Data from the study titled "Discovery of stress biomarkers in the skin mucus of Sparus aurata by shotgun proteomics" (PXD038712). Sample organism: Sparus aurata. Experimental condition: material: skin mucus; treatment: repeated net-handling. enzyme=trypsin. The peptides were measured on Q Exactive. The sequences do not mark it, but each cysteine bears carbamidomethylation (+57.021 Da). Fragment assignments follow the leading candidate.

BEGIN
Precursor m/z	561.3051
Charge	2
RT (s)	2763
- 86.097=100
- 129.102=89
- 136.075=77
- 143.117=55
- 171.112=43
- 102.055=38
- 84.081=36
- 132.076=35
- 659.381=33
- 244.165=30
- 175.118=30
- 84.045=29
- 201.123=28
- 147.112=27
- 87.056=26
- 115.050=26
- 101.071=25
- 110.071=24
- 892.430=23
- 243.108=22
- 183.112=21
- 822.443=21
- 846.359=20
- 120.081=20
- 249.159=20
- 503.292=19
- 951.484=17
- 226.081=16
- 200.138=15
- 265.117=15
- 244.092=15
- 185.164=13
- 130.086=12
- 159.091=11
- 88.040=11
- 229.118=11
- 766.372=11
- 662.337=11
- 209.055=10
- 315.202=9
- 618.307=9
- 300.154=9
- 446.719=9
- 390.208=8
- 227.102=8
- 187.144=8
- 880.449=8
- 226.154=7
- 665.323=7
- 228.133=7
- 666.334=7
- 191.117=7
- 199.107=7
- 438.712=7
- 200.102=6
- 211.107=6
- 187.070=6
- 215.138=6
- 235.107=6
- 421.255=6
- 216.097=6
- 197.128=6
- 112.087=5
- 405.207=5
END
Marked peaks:
* 84.05 = imm. E-H2O
* 86.10 = imm. L/I
* 101.07 = imm. Q
* 102.06 = imm. E
* 112.09 = imm. R-NH3
* 136.08 = imm. Y
* 143.12 = a2+
* 171.11 = b2+
* 175.12 = y1+
* 300.15 = b3+
* 390.21 = y3+
* 503.29 = y4+
* 659.38 = y6+
* 822.44 = y7+
* 951.48 = y8+
Putative IDs:
* AVEYGVIQSR	90%
Modified residues: none; Chemical formula: C49H80N14O16; Theoretical neutral mass: 1120.5877 Da; Error: +7.1 ppm; Intensity explained: 40%; Cleavages seen: 6 of 9; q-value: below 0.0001; Precursor neutral mass: 1120.596 Da